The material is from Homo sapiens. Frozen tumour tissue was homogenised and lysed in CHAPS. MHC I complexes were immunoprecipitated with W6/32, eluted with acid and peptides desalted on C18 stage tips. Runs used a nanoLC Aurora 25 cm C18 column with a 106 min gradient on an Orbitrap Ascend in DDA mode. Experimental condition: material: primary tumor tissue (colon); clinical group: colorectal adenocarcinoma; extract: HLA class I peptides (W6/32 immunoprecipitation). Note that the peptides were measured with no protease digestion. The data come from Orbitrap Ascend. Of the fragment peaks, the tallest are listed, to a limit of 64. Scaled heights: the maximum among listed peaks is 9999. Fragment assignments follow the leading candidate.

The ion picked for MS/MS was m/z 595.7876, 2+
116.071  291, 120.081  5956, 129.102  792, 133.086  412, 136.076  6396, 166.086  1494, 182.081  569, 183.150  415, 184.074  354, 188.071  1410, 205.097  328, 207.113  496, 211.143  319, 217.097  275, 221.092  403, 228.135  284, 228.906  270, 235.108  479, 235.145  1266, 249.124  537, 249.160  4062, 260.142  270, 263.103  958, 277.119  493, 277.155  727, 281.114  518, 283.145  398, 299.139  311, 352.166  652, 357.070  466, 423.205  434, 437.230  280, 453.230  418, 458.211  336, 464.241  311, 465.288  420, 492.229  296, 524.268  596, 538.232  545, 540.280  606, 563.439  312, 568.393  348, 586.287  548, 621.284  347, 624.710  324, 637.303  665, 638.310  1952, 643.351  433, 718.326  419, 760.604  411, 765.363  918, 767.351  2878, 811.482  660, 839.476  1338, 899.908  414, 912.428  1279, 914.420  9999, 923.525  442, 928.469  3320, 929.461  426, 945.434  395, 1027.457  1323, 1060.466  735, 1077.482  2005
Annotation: 166.086: y1+; 453.230: y3+; 524.268: y4+; 638.310: y5+; 767.351: y6+; 914.420: y7+; 1077.482: y8+; 277.155: b2+; 621.284: y5-NH3+; 1060.466: y8-NH3+; 249.160: a2+; 249.124: int FE-CO; 277.119: int FE; 120.081: imm(F); 136.076: imm(Y)
Putative peptide: LYFENAMRF
Confidence in the match: 0.99
PTMs: none
Chemical formula: C56H79N13O14S
Mass error: +1.4 ppm
Share of listed intensity explained: 57%
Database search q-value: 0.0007
Organism: Homo sapiens
Observed mass: 1189.561 Da
Stretches of unproven order: M7-R8